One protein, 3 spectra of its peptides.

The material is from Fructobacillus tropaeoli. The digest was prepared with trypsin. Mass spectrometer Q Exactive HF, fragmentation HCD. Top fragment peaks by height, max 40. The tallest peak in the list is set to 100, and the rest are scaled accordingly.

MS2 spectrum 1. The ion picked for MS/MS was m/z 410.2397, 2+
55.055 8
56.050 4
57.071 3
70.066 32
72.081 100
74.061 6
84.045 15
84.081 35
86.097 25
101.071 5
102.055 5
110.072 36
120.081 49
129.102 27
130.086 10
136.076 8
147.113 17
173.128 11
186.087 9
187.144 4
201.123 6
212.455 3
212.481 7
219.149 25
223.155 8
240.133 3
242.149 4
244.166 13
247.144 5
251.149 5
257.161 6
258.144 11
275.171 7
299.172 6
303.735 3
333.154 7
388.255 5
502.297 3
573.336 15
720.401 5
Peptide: VFANIQK
Reliability: 99%
Ion assignments:
147.113,y1
275.171,y2
388.255,y3
502.297,y4
573.336,y5
720.401,y6
247.144,b2
129.102,y1-H2O
130.086,y1-NH3
257.161,y2-H2O
258.144,y2-NH3
219.149,a2
186.087,int AN
242.149,int IQ
299.172,int ANI
333.154,int FAN
72.081,imm. V
84.045,imm. Q-NH3
84.081,imm. K-NH3
86.097,imm. L/I
101.071,imm. Q
120.081,imm. F

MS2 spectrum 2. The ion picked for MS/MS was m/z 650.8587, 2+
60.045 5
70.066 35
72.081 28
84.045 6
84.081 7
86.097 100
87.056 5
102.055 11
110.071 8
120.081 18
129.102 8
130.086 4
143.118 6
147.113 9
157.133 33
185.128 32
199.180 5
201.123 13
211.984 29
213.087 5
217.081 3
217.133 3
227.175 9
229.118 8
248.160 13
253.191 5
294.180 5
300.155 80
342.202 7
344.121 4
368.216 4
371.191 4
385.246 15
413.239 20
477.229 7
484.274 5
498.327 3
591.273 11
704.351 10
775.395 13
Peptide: LADLLALNNDTK
Reliability: 99%
Ion assignments:
147.113,y1
248.160,y2
477.229,y4
591.273,y5
704.351,y6
775.395,y7
185.128,b2
300.155,b3
413.239,b4
129.102,y1-H2O
130.086,y1-NH3
157.133,a2
385.246,a4
199.180,int LL-CO
201.123,int DL-CO
217.081,int DT
227.175,int LL
229.118,int DL
342.202,int DLL
344.121,int NND
84.081,imm. K-NH3
86.097,imm. L/I
87.056,imm. N

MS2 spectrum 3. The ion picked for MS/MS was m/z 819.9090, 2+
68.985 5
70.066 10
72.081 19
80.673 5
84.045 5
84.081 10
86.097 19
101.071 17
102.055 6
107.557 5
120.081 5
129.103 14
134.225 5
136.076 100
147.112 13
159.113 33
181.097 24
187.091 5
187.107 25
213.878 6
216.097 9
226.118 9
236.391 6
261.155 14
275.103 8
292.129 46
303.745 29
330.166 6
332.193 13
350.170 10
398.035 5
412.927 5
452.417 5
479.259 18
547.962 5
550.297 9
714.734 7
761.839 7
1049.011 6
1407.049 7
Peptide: SVYQSELGPQAFANK
Reliability: 99%
Ion assignments:
147.112,y1
261.155,y2
332.193,y3
479.259,y4
550.297,y5
187.107,b2
350.170,b3
129.103,y1-H2O
159.113,a2
216.097,int QS
226.118,int PQ
292.129,int YQ
330.166,int SEL
70.066,imm. P
72.081,imm. V
84.045,imm. E-H2O
84.081,imm. K-NH3
86.097,imm. L/I
101.071,imm. Q
102.055,imm. E
120.081,imm. F
136.076,imm. Y

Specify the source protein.
P-type Ca(2+) transporter (pacL, A0A3F3H4F5).

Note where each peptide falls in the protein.
LADLLALNNDTK (371-382), VFANIQK (676-682), SVYQSELGPQAFANK (814-828).

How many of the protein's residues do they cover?
34 of 892 amino acid residues (4%).